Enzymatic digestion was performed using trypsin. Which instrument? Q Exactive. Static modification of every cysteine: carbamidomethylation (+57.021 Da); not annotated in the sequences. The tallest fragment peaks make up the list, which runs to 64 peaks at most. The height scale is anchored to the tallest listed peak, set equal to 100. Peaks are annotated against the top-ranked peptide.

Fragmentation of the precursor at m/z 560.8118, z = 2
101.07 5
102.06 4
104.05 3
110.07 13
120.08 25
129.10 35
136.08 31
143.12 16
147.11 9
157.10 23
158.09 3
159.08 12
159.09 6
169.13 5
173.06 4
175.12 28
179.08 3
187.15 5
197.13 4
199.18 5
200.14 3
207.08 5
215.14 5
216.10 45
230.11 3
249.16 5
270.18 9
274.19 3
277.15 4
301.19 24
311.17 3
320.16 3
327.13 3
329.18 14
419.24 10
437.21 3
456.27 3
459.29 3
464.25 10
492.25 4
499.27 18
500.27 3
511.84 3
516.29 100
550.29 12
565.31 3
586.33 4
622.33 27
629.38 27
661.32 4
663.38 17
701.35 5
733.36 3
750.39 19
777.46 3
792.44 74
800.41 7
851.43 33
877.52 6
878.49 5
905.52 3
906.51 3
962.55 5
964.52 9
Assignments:
y1 +R: 175.12
y3 +PF: 419.24
y4 +P: 516.29
y5 +I: 629.38
y6 +Y: 792.44
y7 +I: 905.52
y8 +G: 962.55
b2 +TG: 159.08
b3 +G: 216.10
b4 +I: 329.18
b5 +Y: 492.25
y1-NH3: 158.09
y4-NH3: 499.27
b4-H2O: 311.17
a4: 301.19
a5: 464.25
internal IY-CO: 249.16
internal IY: 277.15
immonium F: 120.08
immonium Y: 136.08
Likeliest peptide: TGGIYIPPFR
ID confidence: near certain, 99%
Also possible: none close
Mods: none
Theoretical neutral mass: 1119.6077 Da
Intensity explained: 56%
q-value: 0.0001
Neutral mass: 1119.609 Da